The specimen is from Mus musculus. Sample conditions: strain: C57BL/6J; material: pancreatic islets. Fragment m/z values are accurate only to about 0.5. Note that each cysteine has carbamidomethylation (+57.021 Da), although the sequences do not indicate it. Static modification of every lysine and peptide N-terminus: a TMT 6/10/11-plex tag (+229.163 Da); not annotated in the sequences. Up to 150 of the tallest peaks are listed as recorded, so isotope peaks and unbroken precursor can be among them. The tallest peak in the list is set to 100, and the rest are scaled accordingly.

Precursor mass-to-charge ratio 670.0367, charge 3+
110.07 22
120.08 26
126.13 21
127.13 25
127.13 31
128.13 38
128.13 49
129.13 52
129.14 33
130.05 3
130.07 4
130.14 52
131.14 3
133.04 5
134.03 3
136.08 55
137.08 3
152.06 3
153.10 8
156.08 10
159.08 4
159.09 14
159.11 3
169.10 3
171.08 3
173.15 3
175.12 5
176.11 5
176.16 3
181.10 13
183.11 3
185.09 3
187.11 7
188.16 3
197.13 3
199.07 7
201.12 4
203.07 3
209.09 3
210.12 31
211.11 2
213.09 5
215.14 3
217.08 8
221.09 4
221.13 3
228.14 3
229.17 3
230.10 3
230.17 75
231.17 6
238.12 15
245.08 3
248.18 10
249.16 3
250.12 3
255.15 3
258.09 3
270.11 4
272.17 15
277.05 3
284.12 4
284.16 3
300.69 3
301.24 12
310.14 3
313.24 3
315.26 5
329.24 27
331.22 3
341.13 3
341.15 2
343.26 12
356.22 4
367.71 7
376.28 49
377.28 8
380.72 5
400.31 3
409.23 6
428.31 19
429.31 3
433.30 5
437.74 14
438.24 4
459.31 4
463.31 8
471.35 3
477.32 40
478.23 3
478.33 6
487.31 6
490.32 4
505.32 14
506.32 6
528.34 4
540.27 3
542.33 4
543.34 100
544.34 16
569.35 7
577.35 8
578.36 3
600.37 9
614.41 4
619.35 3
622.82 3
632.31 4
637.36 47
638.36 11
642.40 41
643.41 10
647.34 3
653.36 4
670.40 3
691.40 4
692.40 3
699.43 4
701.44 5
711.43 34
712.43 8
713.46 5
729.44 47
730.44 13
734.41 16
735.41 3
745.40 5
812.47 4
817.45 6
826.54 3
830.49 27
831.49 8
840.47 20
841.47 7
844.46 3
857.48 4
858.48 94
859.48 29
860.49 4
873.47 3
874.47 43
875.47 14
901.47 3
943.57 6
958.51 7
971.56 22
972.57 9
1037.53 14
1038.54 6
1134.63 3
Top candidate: Q(+0.98)AGLQ(+0.98)ELRQDVYK, probable, 90%
PTMs: deamidation on Q1 and deamidation on Q5
Formula: C83[13C]8H148N20[15N]2O28
Theoretical neutral mass: 2007.1043 Da
Backbone bonds with an ion: 6 of 12
Measured neutral mass: 2007.088 Da
Residues the ladder does not order: Q1-G3, R8-Y12
Identified fragments: Y immonium 136.08; y1 376.28; y1 iso1 377.28; b7-H2O(2+) 477.32; b3 487.31; b4 600.37; b5-H2O 711.43; b5 729.44; b5 iso1 730.44; b6-H2O 840.47; b6-H2O iso1 841.47; b6 858.48; b6 iso1 859.48; b7 971.56; b7 iso1 972.57; y6 1037.53; y6 iso1 1038.54